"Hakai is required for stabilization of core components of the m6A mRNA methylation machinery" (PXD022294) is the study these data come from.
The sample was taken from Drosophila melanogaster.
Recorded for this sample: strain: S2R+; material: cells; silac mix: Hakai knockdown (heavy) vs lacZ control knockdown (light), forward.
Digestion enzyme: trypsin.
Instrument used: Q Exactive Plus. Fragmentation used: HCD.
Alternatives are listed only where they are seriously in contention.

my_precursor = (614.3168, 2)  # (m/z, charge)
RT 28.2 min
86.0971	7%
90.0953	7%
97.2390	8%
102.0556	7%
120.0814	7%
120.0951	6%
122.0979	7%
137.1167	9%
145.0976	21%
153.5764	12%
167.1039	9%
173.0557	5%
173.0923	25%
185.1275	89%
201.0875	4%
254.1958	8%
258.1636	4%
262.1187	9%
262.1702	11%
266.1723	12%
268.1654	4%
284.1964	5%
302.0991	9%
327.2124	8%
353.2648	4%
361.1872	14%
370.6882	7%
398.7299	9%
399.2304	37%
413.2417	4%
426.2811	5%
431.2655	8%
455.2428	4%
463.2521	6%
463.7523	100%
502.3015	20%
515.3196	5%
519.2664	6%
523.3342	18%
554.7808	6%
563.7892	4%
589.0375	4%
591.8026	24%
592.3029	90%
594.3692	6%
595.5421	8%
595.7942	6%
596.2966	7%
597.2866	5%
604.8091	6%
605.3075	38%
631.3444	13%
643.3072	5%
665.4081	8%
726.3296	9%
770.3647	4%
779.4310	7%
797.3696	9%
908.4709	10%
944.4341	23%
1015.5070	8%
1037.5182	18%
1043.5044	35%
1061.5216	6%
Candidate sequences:
- TAEER(+10)EAFVR(+10) 99%
Modifications: a heavy SILAC label on R5 and a heavy SILAC label on R10
Monoisotopic mass: 1226.6158 Da
Precursor error: +2.6 ppm
Intensity explained: 54%
Backbone bonds with an ion: 9 of 9
Source protein: Chaperonin containing TCP1 subunit 6 (CCT6, Q9VXQ5)
Location: 254-263
Residues the ladder does not order: none
Ion assignments:
102.06 imm(E)
120.08 imm(F)
145.10 a2
173.09 b2
185.13 y1
201.09 int(AE)
284.20 y2
399.23 y6^2+
431.27 y3
455.24 y7-NH3^2+
463.75 y7^2+
502.30 y4
519.27 y8-H2O^2+
554.78 y9-H2O^2+
563.79 y9^2+
597.29 b5
605.31 precursor-H2O^2+
631.34 y5
726.33 b6
797.37 b7
944.43 b8
1015.51 a9
1043.50 b9